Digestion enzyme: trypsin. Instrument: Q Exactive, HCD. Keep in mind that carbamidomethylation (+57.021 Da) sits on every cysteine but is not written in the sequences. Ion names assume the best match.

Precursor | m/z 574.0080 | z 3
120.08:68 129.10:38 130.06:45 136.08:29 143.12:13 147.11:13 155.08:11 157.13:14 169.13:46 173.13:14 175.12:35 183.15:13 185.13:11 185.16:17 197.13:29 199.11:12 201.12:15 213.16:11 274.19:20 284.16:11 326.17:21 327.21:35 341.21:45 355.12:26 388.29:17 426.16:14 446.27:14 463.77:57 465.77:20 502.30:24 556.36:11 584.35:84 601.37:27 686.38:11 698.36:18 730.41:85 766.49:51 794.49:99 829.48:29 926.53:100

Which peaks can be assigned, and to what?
{"y1 +R": 175.12, "y2 +V": 274.19, "y4 +VE": 502.30, "y5 +V": 601.37, "y6 +E": 730.41, "y7 +V": 829.48, "y8 +P": 926.53, "y8++": 463.77, "b6": 584.35, "b7++ +P": 341.21, "b8 +L": 794.49, "b9++ +P": 446.27, "a8": 766.49, "internal PV-CO": 169.13, "internal SL-CO": 173.13, "internal PV": 197.13, "internal SL": 201.12, "internal PVE": 326.17}

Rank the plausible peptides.
LRGGSLPLPVEVVEVR
Estimated probability: 0.99
Runners-up: n/a

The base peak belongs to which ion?
Peak m/z 926.53 -> y8: the last 8 residues (PVEVVEVR), charge 1+.

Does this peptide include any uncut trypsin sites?
missed=1; after R2.

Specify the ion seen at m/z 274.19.
The peak at m/z 274.19 is y2: the last 2 residues (VR), charge 1+.

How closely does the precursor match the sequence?
The calculated m/z is 574.0087, so the error is -1.2 ppm.